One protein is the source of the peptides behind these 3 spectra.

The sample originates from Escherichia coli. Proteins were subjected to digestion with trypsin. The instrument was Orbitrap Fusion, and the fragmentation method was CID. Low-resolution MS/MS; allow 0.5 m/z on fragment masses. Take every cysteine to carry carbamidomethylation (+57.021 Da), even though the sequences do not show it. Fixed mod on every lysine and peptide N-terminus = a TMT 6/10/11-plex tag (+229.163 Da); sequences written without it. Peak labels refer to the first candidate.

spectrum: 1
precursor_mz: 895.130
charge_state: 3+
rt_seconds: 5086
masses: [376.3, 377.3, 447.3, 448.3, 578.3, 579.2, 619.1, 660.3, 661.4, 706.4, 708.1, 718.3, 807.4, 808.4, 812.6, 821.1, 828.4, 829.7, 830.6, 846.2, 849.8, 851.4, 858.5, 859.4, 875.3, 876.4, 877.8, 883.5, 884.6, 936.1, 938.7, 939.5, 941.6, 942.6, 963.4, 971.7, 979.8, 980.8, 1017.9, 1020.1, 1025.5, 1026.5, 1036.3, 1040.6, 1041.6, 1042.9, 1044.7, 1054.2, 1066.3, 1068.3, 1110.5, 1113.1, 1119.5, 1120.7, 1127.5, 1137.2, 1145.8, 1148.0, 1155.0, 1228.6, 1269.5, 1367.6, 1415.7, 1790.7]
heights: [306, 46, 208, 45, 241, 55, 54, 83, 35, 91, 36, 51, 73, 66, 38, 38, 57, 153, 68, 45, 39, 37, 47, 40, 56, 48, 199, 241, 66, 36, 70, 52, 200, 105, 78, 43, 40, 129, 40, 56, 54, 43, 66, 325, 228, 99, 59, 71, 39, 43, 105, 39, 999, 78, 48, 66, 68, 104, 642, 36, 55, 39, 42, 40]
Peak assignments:
- 376.3: y1
- 447.3: y2
- 578.3: y3
- 706.4: y4
- 807.4: y5
- 1025.5: y7
- 1269.5: y9
- 660.3: b4
- 828.4: b6
- 941.6: b7
- 1040.6: b8
- 1127.5: b9
- 1228.6: b10
- 708.1: b12++
- 829.7: b14++
- 1119.5: b19++
- 1155.0: b20++
- 821.1: b14-H2O++
- 980.8: b17-H2O++
- 1110.5: b19-H2O++ or b19-NH3++
- 377.3: y1 M+1
- 448.3: y2 M+1
- 579.2: y3 M+1
- 661.4: b4 M+1
- 942.6: b7 M+1
- 1026.5: y7 M+1
- 1041.6: b8 M+1
Putative peptide: LTDTPAIVSTDADEMSTQMAK
How sure: 99%
Alternatives: -

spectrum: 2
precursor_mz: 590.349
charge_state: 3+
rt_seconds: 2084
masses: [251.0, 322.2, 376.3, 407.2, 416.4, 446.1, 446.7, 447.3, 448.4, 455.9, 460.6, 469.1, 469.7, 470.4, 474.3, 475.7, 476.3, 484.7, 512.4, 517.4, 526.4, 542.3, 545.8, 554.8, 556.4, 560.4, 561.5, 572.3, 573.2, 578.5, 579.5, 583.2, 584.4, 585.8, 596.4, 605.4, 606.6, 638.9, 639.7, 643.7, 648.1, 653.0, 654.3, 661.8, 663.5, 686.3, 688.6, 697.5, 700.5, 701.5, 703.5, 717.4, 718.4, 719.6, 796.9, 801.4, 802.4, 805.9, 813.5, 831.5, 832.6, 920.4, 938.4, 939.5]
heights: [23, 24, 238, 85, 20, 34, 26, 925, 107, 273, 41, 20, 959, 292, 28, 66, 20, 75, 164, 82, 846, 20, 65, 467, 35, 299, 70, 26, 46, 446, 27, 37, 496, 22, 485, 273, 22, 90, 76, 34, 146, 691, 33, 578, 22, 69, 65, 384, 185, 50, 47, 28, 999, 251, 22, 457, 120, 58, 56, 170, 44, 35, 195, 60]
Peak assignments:
- 376.3: y1
- 447.3: y2
- 560.4: y3
- 718.4: y5
- 831.5: y6
- 484.7: y7++
- 474.3: b2
- 573.2: b3
- 686.3: b4
- 801.4: b5
- 938.4: b6
- 469.7: b6++
- 526.4: b7++
- 554.8: b8++
- 605.4: b9++
- 661.8: b10++
- 697.5: b11++
- 542.3: y3-H2O
- 700.5: y5-H2O
- 813.5: y6-H2O
- 920.4: b6-H2O
- 517.4: b7-H2O++
- 596.4: b9-H2O++
- 653.0: b10-H2O++
- 446.1: a2
- 584.4: p-H2O+++
- 448.4: y2 M+1
- 561.5: y3 M+1
- 701.5: y5-H2O M+1
- 719.6: y5 M+1
- 802.4: b5 M+1
- 832.6: y6 M+1
- 939.5: b6 M+1
Putative peptide: DEVIDHLGTIAK
How sure: 99%
Alternatives: -

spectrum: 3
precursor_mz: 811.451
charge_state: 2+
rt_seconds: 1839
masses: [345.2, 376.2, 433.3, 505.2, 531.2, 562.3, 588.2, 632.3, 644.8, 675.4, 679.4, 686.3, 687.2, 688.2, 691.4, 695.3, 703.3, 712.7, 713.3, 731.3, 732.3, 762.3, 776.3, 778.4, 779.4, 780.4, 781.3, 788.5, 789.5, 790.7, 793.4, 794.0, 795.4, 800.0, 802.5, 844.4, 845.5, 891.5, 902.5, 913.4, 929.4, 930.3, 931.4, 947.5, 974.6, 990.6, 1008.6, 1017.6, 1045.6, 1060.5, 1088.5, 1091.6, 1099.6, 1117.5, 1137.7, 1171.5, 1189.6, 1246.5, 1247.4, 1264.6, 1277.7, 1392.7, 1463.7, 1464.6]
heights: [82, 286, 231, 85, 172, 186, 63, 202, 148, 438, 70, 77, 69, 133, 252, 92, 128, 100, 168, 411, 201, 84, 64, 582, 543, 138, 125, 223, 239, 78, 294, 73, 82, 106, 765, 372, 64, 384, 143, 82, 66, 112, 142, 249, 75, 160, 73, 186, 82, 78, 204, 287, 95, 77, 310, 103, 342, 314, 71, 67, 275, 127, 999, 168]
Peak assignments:
- 376.2: y1
- 505.2: y2
- 691.4: y3
- 778.4: y4
- 891.5: y5
- 990.6: y6
- 1091.6: y7
- 1277.7: y9
- 345.2: b1
- 531.2: b3
- 632.3: b4
- 731.3: b5
- 844.4: b6
- 931.4: b7
- 1117.5: b8
- 1246.5: b9
- 713.3: b5-H2O
- 913.4: b7-H2O
- 1099.6: b8-H2O
- 703.3: a5
- 802.5: p-H2O++
- 732.3: b5 M+1
- 845.5: b6 M+1
- 1247.4: b9 M+1
Putative peptide: DGETVISWEK
How sure: 99%
Alternatives: -

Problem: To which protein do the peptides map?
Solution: Chaperone protein HtpG (htpG, P0A6Z5).

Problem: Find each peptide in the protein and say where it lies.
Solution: DEVIDHLGTIAK (88-99), DGETVISWEK (217-226), LTDTPAIVSTDADEMSTQMAK (532-552).

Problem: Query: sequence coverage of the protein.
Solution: 43 of 624 amino acid residues (7%).